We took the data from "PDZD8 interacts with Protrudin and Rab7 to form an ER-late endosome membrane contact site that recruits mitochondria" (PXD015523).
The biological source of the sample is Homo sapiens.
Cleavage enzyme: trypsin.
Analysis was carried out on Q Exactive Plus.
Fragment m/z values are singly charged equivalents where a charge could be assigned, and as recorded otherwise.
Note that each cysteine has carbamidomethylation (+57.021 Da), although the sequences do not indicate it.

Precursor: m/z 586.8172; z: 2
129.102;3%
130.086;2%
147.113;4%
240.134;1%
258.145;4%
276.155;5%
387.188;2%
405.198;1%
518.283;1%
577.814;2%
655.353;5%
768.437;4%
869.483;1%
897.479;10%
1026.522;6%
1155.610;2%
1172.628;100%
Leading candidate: IRQQEIEEK [almost certain]
Calculated mass: 1171.6197 Da
Cleavages seen: 4 of 8
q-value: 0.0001
Protein's organism: Homo sapiens
Ion assignments: 1172.628 parent | 897.479 b7 | 1026.522 b8 | 276.155 y2 | 655.353 b5 | 768.437 b6 | 258.145 y2-H2O | 147.113 y1 | 129.102 y1-H2O | 130.086 y1-NH3 | 577.814 parent-H2O 2+ | 387.188 y3-H2O | 869.483 a7 | 405.198 y3 | 518.283 y4